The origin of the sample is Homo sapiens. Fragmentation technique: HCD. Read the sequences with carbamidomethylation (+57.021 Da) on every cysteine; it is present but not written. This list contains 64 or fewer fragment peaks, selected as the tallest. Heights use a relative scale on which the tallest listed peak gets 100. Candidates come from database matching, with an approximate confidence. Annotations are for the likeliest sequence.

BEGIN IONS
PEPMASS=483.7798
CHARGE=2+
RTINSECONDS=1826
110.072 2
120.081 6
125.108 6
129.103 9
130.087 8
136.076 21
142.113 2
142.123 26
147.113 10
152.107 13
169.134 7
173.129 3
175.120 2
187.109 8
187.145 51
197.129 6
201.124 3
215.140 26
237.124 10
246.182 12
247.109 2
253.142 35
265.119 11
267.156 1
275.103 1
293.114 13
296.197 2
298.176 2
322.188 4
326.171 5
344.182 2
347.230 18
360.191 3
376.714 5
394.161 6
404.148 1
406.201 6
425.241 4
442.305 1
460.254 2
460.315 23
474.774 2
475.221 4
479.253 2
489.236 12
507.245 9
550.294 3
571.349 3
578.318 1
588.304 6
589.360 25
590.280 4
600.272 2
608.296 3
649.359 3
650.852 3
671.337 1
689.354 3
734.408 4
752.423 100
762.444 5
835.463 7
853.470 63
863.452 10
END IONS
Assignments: 129.10 y1-H2O, 130.09 y1-NH3, 136.08 imm(Y), 147.11 y1, 173.13 int. TV-CO, 187.15 a2, 197.13 b2-H2O, 201.12 int. TV, 215.14 b2, 237.12 int. TY-CO, 246.18 y2, 247.11 int. TY-H2O, 265.12 int. TY, 275.10 int. YE-H2O, 293.11 int. YE, 326.17 int. ELT-H2O, 344.18 int. ELT, 347.23 y3, 360.19 b3-H2O, 376.71 y6^2, 394.16 int. TYE, 406.20 int. YEL, 442.31 y4-H2O, 460.32 y4, 474.77 p-H2O^2, 479.25 a4, 489.24 b4-H2O, 507.25 b4, 571.35 y5-H2O, 589.36 y5, 734.41 y6-H2O, 752.42 y6, 835.46 y7-H2O, 853.47 y7
Hits:
#1 LTYELTVK, confident
Mods: none | Molecular formula: C45H75N9O14 | Mass error: +1.8 ppm | Bonds covered: 7 of 7 | From protein: Coiled-coil domain-containing protein 92 (CCDC92, Q53HC0) | Position in protein: 62-69 | Taxon: Homo sapiens | Neutral mass: 965.545 Da | Residues the ladder does not order: none